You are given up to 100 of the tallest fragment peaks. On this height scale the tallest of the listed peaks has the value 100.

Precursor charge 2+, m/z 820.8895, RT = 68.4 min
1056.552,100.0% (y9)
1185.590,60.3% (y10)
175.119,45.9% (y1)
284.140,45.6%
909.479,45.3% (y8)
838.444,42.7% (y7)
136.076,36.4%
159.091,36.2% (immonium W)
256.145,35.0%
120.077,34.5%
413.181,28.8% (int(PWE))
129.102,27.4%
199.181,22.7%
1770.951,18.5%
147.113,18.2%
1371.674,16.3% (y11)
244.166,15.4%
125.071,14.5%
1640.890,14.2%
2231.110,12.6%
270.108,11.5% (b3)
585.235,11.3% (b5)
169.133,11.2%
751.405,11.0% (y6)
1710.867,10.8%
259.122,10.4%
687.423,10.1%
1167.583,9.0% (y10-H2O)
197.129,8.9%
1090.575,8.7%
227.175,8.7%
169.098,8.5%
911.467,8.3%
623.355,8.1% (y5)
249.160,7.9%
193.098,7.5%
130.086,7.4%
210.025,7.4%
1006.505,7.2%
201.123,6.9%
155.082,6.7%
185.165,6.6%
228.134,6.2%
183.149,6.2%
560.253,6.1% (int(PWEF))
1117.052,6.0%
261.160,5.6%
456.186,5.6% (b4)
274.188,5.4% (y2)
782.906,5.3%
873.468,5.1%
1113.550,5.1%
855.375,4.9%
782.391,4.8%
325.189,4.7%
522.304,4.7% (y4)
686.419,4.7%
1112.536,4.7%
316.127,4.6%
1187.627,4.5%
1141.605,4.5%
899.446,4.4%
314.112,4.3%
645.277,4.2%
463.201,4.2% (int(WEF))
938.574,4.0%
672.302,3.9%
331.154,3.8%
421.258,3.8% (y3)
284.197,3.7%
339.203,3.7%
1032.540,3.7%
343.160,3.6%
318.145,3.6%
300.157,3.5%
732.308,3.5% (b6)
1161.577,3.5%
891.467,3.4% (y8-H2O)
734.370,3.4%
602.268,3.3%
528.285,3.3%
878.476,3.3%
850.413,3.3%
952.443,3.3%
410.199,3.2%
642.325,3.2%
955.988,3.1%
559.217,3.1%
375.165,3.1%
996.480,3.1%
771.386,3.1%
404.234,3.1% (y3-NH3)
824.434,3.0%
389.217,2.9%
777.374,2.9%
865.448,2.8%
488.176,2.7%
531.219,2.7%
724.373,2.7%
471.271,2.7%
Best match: GDPWEFASQTTFVR (99%)
Monoisotopic mass: 1639.7631 Da
Precursor error: +0.8 ppm
Intensity explained: 43%
Bonds covered: 11 of 13
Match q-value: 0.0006
Source protein: Membrane protein YdgH (ydgH, A0A564ZPE4)
Position in protein: 732-745
Species: Candidatus Methylomirabilis
Observed mass: 1639.764 Da
Stretches of unproven order: G1-P3

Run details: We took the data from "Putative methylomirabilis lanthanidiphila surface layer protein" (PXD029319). Material from Candidatus Methylomirabilis lanthanidiphila was analysed. Conditions of this sample: material: enriched S-layer patches from bioreactor enrichment culture; medium: nitrite mineral medium with methane; extract: S-layer enrichment (SDS boiling, ultracentrifugation). The peptides result from digestion with trypsin. The spectra were recorded on Q Exactive.